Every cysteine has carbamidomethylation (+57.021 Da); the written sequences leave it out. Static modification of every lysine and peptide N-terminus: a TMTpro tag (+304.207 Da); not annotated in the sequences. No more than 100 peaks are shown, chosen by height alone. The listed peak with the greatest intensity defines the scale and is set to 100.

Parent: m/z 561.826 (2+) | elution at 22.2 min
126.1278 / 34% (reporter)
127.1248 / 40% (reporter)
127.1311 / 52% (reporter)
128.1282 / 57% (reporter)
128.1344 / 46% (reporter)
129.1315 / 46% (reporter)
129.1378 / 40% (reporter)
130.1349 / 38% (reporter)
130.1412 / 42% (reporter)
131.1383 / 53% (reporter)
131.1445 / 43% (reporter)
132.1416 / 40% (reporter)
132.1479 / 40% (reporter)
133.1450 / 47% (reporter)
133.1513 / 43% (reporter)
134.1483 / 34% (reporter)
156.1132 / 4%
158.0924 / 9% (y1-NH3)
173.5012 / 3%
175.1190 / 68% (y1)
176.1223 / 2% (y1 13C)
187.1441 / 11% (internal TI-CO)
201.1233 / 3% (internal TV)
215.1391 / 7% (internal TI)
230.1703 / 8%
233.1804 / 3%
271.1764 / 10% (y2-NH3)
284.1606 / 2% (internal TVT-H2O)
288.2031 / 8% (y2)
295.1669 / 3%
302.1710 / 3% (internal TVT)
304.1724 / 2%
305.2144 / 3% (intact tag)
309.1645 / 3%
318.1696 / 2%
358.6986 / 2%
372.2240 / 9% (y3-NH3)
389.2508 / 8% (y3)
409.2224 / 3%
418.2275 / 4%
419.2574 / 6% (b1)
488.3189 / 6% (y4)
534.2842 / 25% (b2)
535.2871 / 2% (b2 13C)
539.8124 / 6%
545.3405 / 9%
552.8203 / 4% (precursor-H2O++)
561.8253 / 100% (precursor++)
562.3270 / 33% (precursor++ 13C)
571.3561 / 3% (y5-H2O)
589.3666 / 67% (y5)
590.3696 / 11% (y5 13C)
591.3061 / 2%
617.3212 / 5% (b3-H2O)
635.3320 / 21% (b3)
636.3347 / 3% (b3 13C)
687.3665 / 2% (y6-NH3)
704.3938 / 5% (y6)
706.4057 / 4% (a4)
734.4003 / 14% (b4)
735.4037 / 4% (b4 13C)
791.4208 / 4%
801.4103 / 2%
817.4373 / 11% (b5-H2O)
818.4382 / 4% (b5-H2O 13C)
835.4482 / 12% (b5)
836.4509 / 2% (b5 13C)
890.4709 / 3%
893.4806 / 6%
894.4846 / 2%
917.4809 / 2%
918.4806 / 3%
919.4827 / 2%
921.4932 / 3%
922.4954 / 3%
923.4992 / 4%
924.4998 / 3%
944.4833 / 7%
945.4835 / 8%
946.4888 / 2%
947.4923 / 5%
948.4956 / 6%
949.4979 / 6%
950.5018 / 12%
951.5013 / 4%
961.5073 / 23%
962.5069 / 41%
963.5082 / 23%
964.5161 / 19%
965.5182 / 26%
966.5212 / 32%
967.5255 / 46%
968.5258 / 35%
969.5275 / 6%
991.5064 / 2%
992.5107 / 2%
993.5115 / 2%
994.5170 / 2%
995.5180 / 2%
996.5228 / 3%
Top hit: NDTVTIR (confident, 99%)
Modifications: only the fixed ones | Elemental formula: C41[13C]7H84N12[15N]2O16 | Calculated mass: 1121.6365 Da | Explained intensity: 74% | Bonds covered: 6 of 6 | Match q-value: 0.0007 | Precursor neutral mass: 1121.637 Da

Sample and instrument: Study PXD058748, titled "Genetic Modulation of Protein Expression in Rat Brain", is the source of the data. Origin (species): Rattus norvegicus. Sample conditions: material: whole brain. For digestion, trypsin was used. Mass spectrometer Orbitrap Fusion, fragmentation HCD.